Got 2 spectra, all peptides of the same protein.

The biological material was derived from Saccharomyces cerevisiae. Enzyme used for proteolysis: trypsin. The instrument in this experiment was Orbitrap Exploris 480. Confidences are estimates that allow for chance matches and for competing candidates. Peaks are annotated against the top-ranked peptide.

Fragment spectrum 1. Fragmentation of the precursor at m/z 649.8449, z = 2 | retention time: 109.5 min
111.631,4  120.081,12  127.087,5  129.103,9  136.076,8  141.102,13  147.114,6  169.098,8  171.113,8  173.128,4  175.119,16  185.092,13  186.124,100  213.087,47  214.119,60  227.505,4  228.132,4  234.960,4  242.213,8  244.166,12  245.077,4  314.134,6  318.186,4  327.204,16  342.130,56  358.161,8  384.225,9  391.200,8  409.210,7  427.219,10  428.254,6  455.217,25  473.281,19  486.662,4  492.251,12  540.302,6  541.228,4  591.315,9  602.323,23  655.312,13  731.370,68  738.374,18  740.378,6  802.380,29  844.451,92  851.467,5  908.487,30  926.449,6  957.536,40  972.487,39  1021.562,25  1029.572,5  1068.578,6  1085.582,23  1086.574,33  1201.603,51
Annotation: {"120.081": "imm(F)", "129.103": "y1-H2O", "136.076": "imm(Y)", "147.114": "y1", "186.124": "a2", "214.119": "b2", "244.166": "y2", "327.204": "b3", "384.225": "b4", "391.200": "y3", "428.254": "y4-CH4SO", "492.251": "y4", "591.315": "y5-CH4SO", "655.312": "y5", "802.380": "y6", "851.467": "y7-CH4SO", "908.487": "b8", "972.487": "y8", "1085.582": "y9"}
Shortlist:
* NVIGIFYTM[Oxidation]PK (confidence 0.99)

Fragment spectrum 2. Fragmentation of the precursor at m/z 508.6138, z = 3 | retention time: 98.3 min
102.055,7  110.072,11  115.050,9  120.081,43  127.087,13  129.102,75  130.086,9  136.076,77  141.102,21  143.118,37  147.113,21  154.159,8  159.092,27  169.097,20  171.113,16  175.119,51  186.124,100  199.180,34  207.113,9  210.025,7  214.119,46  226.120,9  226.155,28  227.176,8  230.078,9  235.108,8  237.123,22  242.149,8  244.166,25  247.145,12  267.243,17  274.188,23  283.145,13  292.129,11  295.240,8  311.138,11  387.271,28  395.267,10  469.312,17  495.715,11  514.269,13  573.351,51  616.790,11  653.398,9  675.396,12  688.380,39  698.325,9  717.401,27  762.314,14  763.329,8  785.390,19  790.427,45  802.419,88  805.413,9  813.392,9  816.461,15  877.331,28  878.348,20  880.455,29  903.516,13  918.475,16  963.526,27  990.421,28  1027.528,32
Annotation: {"120.081": "imm(F)", "129.102": "y1-H2O", "130.086": "y1-NH3", "136.076": "imm(Y)", "147.113": "y1", "186.124": "a2", "214.119": "b2", "226.155": "y2-H2O", "244.166": "y2", "469.312": "y4", "514.269": "y8++", "653.398": "y6-CH4SO", "717.401": "y6", "816.461": "y7-CH4SO", "880.455": "y7", "963.526": "y8-CH4SO", "1027.528": "y8"}
Shortlist:
* NVIGIFYTM[Oxidation]PKPK (confidence 0.99)

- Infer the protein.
  Mitochondrial import inner membrane translocase subunit TIM54 (TIM54, P47045).

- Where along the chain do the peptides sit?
  NVIGIFYTMPK (210-220), NVIGIFYTMPKPK (210-222).

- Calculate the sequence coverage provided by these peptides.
  3% of the protein: 13 of 478 residues.